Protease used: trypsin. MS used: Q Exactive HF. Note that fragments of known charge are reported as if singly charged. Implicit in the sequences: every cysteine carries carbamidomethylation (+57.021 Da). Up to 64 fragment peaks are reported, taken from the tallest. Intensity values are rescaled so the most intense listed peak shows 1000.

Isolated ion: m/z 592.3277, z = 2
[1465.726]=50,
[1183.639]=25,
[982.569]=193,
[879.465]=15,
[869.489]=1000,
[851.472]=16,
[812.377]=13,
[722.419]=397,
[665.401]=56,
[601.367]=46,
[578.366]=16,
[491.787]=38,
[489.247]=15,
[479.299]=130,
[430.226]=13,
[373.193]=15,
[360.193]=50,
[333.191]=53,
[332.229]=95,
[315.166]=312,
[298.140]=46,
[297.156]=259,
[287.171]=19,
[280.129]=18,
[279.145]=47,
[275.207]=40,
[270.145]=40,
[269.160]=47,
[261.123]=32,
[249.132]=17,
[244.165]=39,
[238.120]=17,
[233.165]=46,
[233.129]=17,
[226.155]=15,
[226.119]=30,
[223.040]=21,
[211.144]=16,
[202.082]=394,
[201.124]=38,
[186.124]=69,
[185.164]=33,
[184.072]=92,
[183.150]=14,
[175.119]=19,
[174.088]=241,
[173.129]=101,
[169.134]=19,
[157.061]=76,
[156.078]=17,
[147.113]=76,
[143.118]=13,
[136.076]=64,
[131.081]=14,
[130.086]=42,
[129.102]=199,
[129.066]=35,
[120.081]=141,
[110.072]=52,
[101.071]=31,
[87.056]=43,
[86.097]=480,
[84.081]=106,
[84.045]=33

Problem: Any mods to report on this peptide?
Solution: No, none.

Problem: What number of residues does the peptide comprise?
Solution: It contains 11 residues.

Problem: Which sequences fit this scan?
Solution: NSIFGSVFGKK (prob. 99%)

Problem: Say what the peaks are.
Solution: y1 +K = 147.113 | y2 +K = 275.207 | y3 +G = 332.229 | y4 +F = 479.299 | y5 +V = 578.366 | y6 +S = 665.401 | y7 +G = 722.419 | y8 +F = 869.489 | y9 +I = 982.569 | y9^2 = 491.787 | b2 +NS = 202.082 | b3 +I = 315.166 | y1-H2O = 129.102 | y1-NH3 = 130.086 | y8-H2O = 851.472 | b2-H2O = 184.072 | b3-H2O = 297.156 | b3-NH3 = 298.140 | a1 = 87.056 | a2 = 174.088 | a3 = 287.171 | int SI-CO = 173.129 | int GK = 186.124 | int SI = 201.124 | int FGK = 333.191 | immonium K-NH3 = 84.081 | immonium L/I = 86.097 | immonium F = 120.081